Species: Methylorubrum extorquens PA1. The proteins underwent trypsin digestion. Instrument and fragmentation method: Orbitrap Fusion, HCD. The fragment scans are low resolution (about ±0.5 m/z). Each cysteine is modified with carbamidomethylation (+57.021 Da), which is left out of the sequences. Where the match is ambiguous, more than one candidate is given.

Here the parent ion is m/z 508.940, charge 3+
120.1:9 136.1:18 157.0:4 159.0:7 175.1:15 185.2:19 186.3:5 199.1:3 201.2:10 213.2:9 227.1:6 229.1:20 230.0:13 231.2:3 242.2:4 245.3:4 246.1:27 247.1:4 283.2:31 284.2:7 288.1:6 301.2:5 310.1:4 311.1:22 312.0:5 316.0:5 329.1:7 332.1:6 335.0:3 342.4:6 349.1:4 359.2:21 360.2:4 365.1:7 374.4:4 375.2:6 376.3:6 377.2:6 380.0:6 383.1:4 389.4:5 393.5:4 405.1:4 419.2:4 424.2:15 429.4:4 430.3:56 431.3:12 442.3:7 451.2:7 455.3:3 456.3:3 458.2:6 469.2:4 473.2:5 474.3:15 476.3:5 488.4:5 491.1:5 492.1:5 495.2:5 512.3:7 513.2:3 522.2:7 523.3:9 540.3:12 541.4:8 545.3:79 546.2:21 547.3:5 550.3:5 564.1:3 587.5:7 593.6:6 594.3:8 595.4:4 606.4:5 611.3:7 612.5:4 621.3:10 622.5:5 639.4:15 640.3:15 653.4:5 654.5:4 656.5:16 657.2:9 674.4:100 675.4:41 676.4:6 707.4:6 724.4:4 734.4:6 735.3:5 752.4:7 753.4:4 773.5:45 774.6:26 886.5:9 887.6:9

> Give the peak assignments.
immonium F at 120.1, immonium Y at 136.1, y1 at 175.1, y2-NH3 at 229.1, y2 at 246.1, a2 at 283.2, b2 at 311.1, y3 at 359.2, y3 13C at 360.2, y4 at 430.3, y4 13C at 431.3, b4 at 469.2, b5 at 540.3, y5 at 545.3, y5 13C at 546.2, b6-H2O at 621.3, b6 at 639.4, y6 at 674.4, y6 13C at 675.4, b7 at 752.4, b7 13C at 753.4, y7 at 773.5, y7 13C at 774.6, y8 at 886.5

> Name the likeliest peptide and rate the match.
YFSAAVLVEDAIAR [very strong]